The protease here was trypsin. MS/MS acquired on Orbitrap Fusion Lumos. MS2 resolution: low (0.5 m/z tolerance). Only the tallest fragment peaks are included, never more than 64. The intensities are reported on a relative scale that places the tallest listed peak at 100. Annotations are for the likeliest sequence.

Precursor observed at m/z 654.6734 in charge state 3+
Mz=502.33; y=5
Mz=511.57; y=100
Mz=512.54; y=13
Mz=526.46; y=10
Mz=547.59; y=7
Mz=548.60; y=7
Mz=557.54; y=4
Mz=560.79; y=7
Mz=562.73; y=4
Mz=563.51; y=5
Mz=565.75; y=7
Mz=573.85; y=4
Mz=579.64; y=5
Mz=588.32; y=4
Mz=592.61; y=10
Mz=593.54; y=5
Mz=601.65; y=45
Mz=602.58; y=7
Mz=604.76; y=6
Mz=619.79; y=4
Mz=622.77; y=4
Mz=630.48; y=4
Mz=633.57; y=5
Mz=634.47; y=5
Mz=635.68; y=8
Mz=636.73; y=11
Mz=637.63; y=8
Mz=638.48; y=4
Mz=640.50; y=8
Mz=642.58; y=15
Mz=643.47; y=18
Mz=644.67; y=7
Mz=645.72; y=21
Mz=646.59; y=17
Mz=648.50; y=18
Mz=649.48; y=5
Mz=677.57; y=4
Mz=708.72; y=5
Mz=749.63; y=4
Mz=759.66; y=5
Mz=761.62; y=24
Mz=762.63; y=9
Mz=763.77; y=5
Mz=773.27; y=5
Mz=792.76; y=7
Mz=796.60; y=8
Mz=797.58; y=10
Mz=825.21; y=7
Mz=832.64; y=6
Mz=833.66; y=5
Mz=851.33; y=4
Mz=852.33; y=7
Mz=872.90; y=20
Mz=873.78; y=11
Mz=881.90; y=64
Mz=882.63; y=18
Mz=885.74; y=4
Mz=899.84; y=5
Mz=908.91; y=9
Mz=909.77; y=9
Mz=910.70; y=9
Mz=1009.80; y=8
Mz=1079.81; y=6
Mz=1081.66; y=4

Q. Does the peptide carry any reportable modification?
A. Nope.

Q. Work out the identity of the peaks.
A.
  648.50 y(6)
  761.62 y(7) +L
  502.33 y(10)(2+) +GNA
  645.72 y(13)(2+) +ATD
  881.90 y(17)(2+)
  601.65 b(12)(2+)
  908.91 b(18)(2+)
  649.48 y(6) 13C
  762.63 y(7) 13C

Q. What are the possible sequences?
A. TVLDKDATDGNALTETGIK
Confidence in the match: 0.99

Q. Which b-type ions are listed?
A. b12 and b18.

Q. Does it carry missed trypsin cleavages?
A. Yes; the enzyme missed 1, after K5.

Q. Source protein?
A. etheroleic acid synthase (SELMODRAFT_181219, D8SMJ8), residues 194 to 212.

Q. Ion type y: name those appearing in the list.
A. y6, y7, y10, y13 and y17.